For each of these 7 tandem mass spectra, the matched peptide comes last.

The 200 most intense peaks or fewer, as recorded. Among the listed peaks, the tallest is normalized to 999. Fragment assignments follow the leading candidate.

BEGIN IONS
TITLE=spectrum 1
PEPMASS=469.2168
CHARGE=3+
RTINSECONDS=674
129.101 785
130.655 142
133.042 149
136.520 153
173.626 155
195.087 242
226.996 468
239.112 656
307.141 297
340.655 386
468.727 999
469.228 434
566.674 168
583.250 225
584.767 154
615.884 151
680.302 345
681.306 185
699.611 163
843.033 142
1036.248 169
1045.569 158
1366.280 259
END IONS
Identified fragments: 307.141: y(2) | 583.250: y(4) | 680.302: y(5) | 340.655: y(5)²⁺ | 239.112: b(2) | 129.101: y(1)-H2O | 133.042: Imm-C(cam) | 681.306: y(5) isotope
Best hit: THTEEKPFEC[Carbamidomethyl]K (90%)

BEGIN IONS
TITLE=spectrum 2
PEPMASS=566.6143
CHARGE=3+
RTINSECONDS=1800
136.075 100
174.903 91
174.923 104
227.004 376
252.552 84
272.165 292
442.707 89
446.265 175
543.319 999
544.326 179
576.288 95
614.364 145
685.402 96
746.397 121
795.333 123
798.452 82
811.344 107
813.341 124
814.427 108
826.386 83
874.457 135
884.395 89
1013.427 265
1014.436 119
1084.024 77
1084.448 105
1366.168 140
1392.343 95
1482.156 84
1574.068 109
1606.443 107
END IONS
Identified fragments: 446.265: y(4) | 543.319: y(5) | 272.165: y(5)²⁺ | 614.364: y(6) | 685.402: y(7) | 814.427: y(8) | 813.341: b(8) | 884.395: b(9) | 442.707: b(9)²⁺ | 1013.427: b(10) | 1084.448: b(11) | 795.333: b(8)-H2O | 544.326: y(5) isotope | 1014.436: b(10) isotope
Best hit: AMIGHTDSAEAAPGTIR (90%)

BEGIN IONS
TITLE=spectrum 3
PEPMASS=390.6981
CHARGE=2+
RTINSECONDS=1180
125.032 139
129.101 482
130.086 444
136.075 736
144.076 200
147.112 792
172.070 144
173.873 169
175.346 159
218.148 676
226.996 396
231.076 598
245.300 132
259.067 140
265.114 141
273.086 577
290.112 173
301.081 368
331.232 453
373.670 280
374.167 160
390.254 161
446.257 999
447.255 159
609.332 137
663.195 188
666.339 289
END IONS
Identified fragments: 147.112: y(1) | 218.148: y(2) | 331.232: y(3) | 446.257: y(4) | 666.339: y(6) | 172.070: b(2) | 129.101: y(1)-H2O | 130.086: y(1)-NH3 | 144.076: a(2) | 136.075: Imm-Y
Best hit: NGYDLAK (99%)

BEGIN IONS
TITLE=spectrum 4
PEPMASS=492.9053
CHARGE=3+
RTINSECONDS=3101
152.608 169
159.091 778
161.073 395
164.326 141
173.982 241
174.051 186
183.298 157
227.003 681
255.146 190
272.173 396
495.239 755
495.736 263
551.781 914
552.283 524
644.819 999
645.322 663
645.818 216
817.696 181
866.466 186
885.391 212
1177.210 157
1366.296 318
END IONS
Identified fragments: 272.173: y(2) | 495.239: y(7)²⁺ | 551.781: y(8)²⁺ | 644.819: y(9)²⁺ | 255.146: y(2)-NH3 | 161.073: a(2) | 159.091: Imm-W | 552.283: y(8)²⁺ isotope | 645.322: y(9)²⁺ isotope
Best hit: GMWIC[Carbamidomethyl]QIC[Carbamidomethyl]RPR (90%)

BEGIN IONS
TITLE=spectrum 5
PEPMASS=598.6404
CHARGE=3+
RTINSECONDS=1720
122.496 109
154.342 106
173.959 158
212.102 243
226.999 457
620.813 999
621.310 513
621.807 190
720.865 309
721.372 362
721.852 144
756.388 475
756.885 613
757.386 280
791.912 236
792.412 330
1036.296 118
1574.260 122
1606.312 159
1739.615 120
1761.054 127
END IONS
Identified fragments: 620.813: y(11)²⁺ | 720.865: y(13)²⁺ | 756.388: y(14)²⁺ | 791.912: y(15)²⁺ | 212.102: b(2) | 621.310: y(11)²⁺ isotope | 621.807: y(11)²⁺ 2nd isotope | 721.372: y(13)²⁺ isotope | 756.885: y(14)²⁺ isotope | 757.386: y(14)²⁺ 2nd isotope | 792.412: y(15)²⁺ isotope
Best hit: NPAASIPMRPSSQPGQR (90%)

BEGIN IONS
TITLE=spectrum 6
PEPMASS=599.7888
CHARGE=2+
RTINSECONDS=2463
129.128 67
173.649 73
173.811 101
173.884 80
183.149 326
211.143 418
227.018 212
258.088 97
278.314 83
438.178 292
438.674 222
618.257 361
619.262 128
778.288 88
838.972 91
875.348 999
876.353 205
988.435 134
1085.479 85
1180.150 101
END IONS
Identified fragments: 618.257: y(5) | 778.288: y(6) | 875.348: y(7) | 438.178: y(7)²⁺ | 988.435: y(8) | 1085.479: y(9) | 211.143: b(2) | 183.149: a(2) | 258.088: PC[Carbamidomethyl] internal | 619.262: y(5) isotope | 876.353: y(7) isotope
Best hit: LPLPC[Carbamidomethyl]PEC[Carbamidomethyl]GR (99%)

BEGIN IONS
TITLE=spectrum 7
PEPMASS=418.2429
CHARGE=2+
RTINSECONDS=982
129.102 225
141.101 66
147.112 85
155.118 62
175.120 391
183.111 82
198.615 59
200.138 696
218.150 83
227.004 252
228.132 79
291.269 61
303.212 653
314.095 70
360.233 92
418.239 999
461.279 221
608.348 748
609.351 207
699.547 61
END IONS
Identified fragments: 175.120: y(1) | 303.212: y(2) | 360.233: y(3) | 461.279: y(4) | 608.348: y(5) | 228.132: b(2) | 200.138: a(2) | 418.239: precursor²⁺ | 609.351: y(5) isotope
Best hit: NIFTGKR (98%)

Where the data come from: Source organism: Homo sapiens. Sample details: treatment: bait: KAT6A-TIF2 fusion. The proteins had been digested by trypsin. Peptides were fragmented with HCD and the spectra were recorded on Orbitrap Exploris 480.